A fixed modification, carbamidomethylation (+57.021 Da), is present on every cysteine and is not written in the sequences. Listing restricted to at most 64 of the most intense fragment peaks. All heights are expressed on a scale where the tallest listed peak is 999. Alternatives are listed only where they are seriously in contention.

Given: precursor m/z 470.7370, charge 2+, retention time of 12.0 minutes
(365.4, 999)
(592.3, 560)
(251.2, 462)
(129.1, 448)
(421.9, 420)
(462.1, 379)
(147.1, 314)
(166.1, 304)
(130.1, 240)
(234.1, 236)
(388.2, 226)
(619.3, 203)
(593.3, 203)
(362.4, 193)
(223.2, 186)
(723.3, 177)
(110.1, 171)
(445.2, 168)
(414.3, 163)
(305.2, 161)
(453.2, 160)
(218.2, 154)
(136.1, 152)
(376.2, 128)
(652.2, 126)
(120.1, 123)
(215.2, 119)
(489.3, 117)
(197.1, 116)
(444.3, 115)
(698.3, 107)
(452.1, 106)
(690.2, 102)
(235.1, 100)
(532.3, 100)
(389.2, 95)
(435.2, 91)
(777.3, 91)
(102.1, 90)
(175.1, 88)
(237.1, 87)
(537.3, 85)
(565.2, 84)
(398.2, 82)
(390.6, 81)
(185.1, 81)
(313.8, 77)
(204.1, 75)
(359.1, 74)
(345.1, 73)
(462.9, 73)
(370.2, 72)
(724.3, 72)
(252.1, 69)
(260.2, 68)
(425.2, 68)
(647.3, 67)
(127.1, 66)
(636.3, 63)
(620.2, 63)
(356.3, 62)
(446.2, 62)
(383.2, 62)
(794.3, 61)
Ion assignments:
- y1 +K, 147.1
- y3 +SA, 305.2
- y4 +A, 376.2
- y5 +I, 489.3
- y6++ +H, 313.8
- b4, 452.1
- b5 +I, 565.2
- b6 +A, 636.3
- b8 +SA, 794.3
- y1-H2O, 129.1
- y4-NH3, 359.1
- a5, 537.3
- y2 or b2, 218.2
- y7++ or b7++, 362.4
- b7 or y7, 723.3
- parent-H2O++, 462.1
- H immonium, 110.1
ID: CGPHIASAK
Assignment confidence: 99%
Monoisotopic mass: 939.4596 Da; Error: -0.2 ppm; Bonds covered: 5 of 8; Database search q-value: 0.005; Protein: Titin (TTN, Q8WZ42); Location: 9658-9666; Precursor neutral mass: 939.459 Da

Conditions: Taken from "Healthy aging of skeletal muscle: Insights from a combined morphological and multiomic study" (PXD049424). Species sampled: Homo sapiens. Label-free proteomic profiling of healthy human skeletal muscle biopsies from two groups, to describe molecular differences in muscle under physiological conditions. The proteomes of the two groups were compared as part of a combined morphological, transcriptomic and proteomic study. Sample details: material: skeletal muscle biopsy; clinical group: healthy (no neuromuscular disorder); extract: whole tissue protein lysate, tryptic digest. Proteolysis: trypsin. Instrument: Orbitrap Fusion Lumos, HCD. MS2 resolution: low (0.5 m/z tolerance).